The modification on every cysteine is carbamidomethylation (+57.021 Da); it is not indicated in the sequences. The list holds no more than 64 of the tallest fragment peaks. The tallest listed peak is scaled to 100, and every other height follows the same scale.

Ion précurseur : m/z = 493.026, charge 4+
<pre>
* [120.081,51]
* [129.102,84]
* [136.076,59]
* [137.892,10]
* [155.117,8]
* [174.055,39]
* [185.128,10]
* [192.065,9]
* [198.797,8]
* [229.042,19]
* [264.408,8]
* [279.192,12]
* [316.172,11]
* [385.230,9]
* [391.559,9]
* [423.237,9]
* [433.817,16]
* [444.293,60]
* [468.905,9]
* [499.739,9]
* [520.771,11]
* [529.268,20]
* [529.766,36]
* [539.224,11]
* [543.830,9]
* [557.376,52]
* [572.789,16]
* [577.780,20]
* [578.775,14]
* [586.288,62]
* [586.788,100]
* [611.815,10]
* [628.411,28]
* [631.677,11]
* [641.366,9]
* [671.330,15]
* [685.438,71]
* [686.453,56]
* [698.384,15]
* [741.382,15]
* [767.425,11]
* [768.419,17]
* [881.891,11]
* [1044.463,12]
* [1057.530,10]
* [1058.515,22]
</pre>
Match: KSLERAEAGDNLGALVRGL
Estimated probability: 90%
Mods: none; Chemical formula: C83H145N27O28; Calculated mass: 1968.0752 Da; Matched intensity: 30%; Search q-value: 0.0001; From protein: Elongation factor Tu, mitochondrial (TUFM, P49411); Residues: 314-332; Protein's organism: Homo sapiens; Precursor neutral mass: 1968.075 Da
Assignments: 279.192 [y_5 2+], 444.293 [y_4], 529.268 [b_10 2+], 557.376 [y_5], 577.780 [b_11-NH3 2+], 586.288 [b_11 2+], 628.411 [y_6], 685.438 [y_7], 1057.530 [b_10]

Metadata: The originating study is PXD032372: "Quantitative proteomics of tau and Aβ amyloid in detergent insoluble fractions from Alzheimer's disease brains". Sample origin: Homo sapiens. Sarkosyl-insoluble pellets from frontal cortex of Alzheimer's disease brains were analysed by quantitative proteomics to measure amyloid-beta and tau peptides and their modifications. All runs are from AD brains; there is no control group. Experimental condition: material: frontal cortex; clinical group: Alzheimer's disease. The protease here was Lys-N. The peptide ions were fragmented by HCD; the mass spectrometer was Orbitrap Eclipse.